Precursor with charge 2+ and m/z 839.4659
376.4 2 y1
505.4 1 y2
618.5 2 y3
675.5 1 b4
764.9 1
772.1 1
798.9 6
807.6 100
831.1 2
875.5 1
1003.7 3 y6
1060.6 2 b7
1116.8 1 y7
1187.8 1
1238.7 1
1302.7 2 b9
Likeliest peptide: [TMT6plex]-NM[Oxidation]AIQQELEK[TMT6plex]
Chance of being right: 90%
Modified residues: a TMT 6/10/11-plex tag on the N-terminus, oxidation on M2 and a TMT 6/10/11-plex tag on K10
Share of listed intensity explained: 11%
Bond coverage: 5 of 9

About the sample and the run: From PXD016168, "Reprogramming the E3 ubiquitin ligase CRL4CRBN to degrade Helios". Biological source: Homo sapiens. Experimental condition: run type: fraction series; strain: Jurkat; material: cells; health: T-cell acute lymphoblastic leukemia cell line; time: 4 hours; tmt channels: vehicle (DMSO) x3, ALV1 1 µM, ALV2 1 µM; fraction: 14. The digest was prepared with trypsin. The fragmentation method was CID, and the measurements were made on Orbitrap Fusion Lumos. Low-resolution MS/MS; allow 0.5 m/z on fragment masses.